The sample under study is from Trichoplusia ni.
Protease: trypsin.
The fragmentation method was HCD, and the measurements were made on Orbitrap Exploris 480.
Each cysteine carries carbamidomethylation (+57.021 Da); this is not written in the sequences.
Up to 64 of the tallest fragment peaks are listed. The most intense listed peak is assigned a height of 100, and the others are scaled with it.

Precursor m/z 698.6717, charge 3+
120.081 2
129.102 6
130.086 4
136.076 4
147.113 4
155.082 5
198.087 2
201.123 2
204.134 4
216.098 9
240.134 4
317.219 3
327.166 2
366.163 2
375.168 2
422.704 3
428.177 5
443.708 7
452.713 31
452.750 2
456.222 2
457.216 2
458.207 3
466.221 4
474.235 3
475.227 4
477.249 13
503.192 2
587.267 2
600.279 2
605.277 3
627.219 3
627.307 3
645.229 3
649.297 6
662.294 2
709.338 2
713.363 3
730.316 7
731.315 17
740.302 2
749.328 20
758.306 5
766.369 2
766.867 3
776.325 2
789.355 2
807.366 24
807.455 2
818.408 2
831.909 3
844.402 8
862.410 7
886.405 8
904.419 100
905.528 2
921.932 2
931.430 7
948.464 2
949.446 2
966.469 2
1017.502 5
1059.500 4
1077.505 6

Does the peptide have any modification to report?
The answer is no.

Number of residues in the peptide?
It contains 21 residues.

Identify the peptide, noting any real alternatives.
MPAASFGSISQLPGTGDCGIK
Certainty: 98%

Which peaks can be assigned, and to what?
120.081 → F immonium
129.102 → y1-H2O
130.086 → y1-NH3
147.113 → y1
155.082 → int(PG)
198.087 → int(SQ-H2O)
201.123 → int(SI)
216.098 → int(SQ)
240.134 → int(PAA)
317.219 → y3
327.166 → int(PAAS)
428.177 → int(PGTGD)
443.708 → y9-H2O++
452.713 → y9++
458.207 → b5
474.235 → int(PAASF)
477.249 → y4
587.267 → b6-H2O
605.277 → b6
649.297 → y6
662.294 → b7
731.315 → b8-H2O
749.328 → b8
789.355 → y8-H2O
807.366 → y8
844.402 → b9-H2O
862.410 → b9
886.405 → y9-H2O
904.419 → y9
931.430 → b10-H2O
949.446 → b10
1017.502 → y10
1059.500 → b11-H2O
1077.505 → b11

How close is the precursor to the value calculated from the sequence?
That is an error of +0.5 ppm, since the calculated m/z is 698.6713.

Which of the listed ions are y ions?
y1, y3, y4, y6, y8, y9 and y10.

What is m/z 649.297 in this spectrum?
The peak at m/z 649.297 comes from y6, that is, the last 6 residues (GDCGIK), charge 1+.